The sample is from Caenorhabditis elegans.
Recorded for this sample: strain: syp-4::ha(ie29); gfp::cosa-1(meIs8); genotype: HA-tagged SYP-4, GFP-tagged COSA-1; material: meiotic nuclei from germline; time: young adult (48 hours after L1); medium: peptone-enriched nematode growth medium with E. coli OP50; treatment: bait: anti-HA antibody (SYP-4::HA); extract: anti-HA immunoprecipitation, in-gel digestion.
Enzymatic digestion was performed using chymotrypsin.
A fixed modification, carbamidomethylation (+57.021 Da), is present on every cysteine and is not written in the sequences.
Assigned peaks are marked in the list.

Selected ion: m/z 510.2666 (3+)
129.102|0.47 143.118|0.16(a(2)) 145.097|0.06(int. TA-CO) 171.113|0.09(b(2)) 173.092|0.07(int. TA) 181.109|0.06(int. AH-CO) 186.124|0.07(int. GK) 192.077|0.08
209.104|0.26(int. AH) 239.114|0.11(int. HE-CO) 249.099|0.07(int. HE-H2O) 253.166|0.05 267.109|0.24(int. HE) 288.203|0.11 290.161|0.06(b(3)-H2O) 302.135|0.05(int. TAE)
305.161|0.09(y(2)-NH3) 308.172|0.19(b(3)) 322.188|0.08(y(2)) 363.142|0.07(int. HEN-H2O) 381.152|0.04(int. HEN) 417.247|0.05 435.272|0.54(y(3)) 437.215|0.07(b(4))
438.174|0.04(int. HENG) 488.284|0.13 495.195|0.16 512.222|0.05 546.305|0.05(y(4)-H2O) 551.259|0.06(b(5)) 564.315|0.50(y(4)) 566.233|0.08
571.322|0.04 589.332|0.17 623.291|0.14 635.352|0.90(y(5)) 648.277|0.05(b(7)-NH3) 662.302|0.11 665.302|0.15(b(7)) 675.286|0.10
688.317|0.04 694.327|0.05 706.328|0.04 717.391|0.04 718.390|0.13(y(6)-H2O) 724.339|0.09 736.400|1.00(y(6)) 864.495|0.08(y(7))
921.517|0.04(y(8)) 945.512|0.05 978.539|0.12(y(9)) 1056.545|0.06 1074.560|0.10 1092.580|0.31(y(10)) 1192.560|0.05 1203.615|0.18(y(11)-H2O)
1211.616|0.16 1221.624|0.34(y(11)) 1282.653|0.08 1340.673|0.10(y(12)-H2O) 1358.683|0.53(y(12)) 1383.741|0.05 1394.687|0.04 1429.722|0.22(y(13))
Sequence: VAHENGGKTAEIRF
Assignment confidence: 0.99
Elemental formula: C66H105N21O21 | Precursor mass error: -0.9 ppm | Backbone bonds with an ion: 12 of 13 | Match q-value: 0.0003 | From protein: Lupus La protein (ssb-1, O01806) | Location: 260-273 | Residues the ladder does not order: R13-F14